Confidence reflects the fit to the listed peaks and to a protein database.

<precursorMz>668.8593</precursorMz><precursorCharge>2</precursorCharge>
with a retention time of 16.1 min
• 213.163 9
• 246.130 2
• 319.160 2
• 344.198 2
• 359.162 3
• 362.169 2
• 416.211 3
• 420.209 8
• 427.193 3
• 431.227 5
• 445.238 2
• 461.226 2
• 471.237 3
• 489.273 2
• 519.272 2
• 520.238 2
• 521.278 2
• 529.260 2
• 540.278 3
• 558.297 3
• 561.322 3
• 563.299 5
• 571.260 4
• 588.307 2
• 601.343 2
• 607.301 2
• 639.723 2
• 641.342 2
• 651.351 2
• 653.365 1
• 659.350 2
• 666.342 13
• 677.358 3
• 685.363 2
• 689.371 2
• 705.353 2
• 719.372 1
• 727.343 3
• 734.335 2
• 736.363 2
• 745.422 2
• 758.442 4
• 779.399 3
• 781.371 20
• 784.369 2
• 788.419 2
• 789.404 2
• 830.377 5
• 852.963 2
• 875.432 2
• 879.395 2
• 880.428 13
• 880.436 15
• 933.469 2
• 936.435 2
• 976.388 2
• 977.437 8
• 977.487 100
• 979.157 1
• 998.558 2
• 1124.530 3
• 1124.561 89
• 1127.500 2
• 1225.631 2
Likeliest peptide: IVFPVDFVTGDK
Estimated probability: 99%
Alternative assignments: n/a
Molecular formula: C64H97N13O18
Theoretical neutral mass: 1335.7075 Da
Cleavages seen: 8 of 11
Species: Mus musculus
Residues the ladder does not order: I1-V2, G10-K12
Labelled peaks:
977.49 y9
1124.56 y10
781.37 y7
880.44 y8
666.34 y6
213.16 b2
420.21 y4
519.27 y5
344.20 internal VFP
362.17 internal VDF
319.16 y3
653.37 b6-18

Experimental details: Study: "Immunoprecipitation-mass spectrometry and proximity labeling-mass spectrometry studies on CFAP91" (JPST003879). The analysed material came from Mus musculus. Experimental condition: method: nanoLC-MS/MS, timsTOF Pro. For digestion, trypsin was used.